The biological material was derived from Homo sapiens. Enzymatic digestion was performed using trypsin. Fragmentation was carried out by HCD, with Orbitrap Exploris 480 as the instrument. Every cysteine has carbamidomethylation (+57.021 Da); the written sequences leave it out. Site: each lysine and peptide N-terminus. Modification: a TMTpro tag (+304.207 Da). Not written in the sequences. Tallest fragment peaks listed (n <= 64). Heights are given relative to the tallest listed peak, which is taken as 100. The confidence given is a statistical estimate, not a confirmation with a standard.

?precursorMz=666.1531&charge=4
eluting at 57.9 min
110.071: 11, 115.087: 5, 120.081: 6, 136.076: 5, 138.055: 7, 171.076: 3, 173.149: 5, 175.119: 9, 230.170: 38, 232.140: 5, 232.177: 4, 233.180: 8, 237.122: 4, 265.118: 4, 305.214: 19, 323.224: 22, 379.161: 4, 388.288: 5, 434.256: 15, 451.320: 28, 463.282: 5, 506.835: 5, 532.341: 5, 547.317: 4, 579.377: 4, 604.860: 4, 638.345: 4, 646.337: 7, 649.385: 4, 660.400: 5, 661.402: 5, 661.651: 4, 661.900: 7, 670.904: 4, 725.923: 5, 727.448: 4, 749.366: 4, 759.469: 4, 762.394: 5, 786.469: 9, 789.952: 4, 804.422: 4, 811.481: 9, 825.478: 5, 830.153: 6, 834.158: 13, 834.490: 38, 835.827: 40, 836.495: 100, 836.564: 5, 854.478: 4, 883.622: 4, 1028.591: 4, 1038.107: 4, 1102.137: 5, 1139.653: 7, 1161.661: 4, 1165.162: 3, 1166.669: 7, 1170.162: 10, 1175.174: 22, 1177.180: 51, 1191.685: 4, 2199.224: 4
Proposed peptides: {"EAQE[+14.0157]KLEQAEKK": "40%"}
Ions assigned: y(1) = 451.320; y(2) = 883.622; y(3)++ = 506.835; y(6)++ = 670.904; y(7)++ = 727.448; b(1) = 434.256; b(5)++ = 604.860; b(6)++ = 661.402; b(7)++ = 725.923; b(8)++ = 789.952; b(9)++ = 825.478; b(5)-NH3 = 1191.685; p-H2O++++ = 661.651; p-NH3++++ = 661.900; cleaved tag = 305.214